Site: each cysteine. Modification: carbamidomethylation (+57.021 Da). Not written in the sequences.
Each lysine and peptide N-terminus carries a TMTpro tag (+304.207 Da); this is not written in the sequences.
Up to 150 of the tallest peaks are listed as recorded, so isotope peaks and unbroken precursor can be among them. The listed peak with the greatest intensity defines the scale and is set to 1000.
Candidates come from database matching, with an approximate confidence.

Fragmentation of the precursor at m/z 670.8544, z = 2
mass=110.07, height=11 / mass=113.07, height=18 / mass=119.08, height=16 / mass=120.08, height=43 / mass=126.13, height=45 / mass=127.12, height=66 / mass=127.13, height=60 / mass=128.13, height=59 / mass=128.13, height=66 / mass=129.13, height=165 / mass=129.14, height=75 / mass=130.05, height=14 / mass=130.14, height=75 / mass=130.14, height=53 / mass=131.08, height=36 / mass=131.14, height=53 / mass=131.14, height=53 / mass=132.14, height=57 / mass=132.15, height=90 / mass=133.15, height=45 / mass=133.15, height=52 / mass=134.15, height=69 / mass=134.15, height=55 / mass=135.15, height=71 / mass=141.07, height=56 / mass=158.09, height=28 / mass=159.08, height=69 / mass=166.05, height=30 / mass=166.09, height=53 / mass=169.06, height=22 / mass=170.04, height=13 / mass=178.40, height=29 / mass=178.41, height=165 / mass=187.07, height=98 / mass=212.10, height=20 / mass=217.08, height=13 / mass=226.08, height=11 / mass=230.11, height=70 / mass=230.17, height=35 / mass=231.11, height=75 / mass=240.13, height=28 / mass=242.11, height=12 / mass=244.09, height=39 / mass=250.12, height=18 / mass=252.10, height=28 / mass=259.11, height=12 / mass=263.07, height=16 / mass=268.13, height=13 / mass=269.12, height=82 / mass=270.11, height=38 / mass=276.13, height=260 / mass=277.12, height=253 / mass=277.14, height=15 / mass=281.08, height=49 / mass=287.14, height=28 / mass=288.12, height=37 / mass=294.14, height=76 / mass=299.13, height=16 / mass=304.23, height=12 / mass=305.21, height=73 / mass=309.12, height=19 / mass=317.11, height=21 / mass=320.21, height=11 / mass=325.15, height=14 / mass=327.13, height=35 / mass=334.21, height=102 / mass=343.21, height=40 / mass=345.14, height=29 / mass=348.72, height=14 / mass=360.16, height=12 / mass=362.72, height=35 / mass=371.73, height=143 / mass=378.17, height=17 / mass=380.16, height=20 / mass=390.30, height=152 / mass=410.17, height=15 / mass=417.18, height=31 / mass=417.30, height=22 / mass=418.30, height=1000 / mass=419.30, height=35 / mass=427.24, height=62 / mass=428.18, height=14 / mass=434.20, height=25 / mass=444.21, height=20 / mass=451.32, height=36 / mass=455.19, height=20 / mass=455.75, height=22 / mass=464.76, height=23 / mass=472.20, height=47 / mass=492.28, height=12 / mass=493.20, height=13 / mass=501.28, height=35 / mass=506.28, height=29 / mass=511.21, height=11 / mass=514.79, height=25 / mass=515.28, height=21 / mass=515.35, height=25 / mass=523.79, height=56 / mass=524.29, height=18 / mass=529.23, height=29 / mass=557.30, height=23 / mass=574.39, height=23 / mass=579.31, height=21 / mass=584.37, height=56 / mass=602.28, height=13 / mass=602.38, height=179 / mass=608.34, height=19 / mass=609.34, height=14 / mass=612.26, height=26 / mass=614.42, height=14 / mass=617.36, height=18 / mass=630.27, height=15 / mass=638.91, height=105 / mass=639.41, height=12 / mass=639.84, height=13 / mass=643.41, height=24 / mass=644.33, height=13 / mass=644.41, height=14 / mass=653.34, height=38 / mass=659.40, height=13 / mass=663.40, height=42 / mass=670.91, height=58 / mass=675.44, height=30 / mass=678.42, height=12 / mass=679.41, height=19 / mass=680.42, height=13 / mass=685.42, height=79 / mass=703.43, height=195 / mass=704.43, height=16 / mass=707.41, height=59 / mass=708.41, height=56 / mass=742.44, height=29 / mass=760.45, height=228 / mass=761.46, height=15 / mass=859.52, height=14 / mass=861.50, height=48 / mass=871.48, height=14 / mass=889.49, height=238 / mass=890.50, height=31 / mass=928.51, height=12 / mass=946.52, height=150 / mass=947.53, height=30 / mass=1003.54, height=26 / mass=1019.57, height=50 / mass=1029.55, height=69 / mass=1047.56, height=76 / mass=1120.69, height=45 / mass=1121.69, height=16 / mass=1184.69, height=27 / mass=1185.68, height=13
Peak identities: 418.30 b1; 276.13 y2-H2O; 277.12 y2-NH3; 889.49 b6; 760.45 b5; 703.43 b4; 602.38 b3; 129.13 tag reporter; 390.30 a1; 946.52 b7; 187.07 internal GE; 132.15 tag reporter; 269.12 internal GTQ-H2O; 685.42 b4-H2O; 294.14 y2; 1047.56 b8; 130.14 tag reporter; 129.14 tag reporter; 305.21 intact tag; 135.15 tag reporter; 230.11 internal TQ; 134.15 tag reporter; 159.08 internal TG; 1029.55 b8-H2O; 127.12 tag reporter; 128.13 tag reporter; 127.13 tag reporter; 128.13 tag reporter; 132.14 tag reporter; 584.37 b3-H2O; 141.07 internal TG-H2O; 134.15 tag reporter; 131.14 tag reporter; 166.09 y1; 130.14 tag reporter; 131.14 tag reporter; 133.15 tag reporter; 1019.57 a8; 861.50 a6; 472.20 internal PSTGE; 133.15 tag reporter; 126.13 tag reporter; 120.08 imm. F; 244.09 internal GEG; 270.11 internal TGE-H2O; 288.12 internal TGE; 131.08 internal TG-CO; 419.30 b1 13C; 890.50 b6 13C; 675.44 a4; 947.53 b7 13C; 529.23 internal PSTGEG; 742.44 b5-H2O; 345.14 internal TGEG; 287.14 internal GTQ; 434.20 y4-H2O; 515.35 b2; 574.39 a3; 169.06 internal GE-H2O; 212.10 internal TQ-H2O; 378.17 y3-NH3; 704.43 b4 13C; 277.14 y2-H2O 13C; 761.46 b5 13C; 871.48 b6-H2O; 928.51 b7-H2O; 226.08 internal GEG-H2O
Best hit: LPSTGEGTQF
Conf.: 99%
Modified residues: only the fixed ones; Calculated monoisotopic mass: 1339.6944 Da; Mass error: -0.1 ppm; Species: Homo sapiens; Neutral mass: 1339.694 Da; Cleavage: one end was not made by the enzyme; Residues the ladder does not order: none

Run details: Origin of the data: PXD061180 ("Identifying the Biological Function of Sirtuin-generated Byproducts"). The sample comes from Homo sapiens. Experimental condition: strain: HCT116; material: cell lysate; extract: soluble fraction after 48-58 °C heat gradient; multiplexed treatments: water control, O-acetyl-ADP-ribose, ADP-ribose, nicotinamide, NAD, AMP (1 mM each). Proteins were proteolysed with trypsin. Fragmentation: HCD; instrument: Orbitrap Fusion Lumos.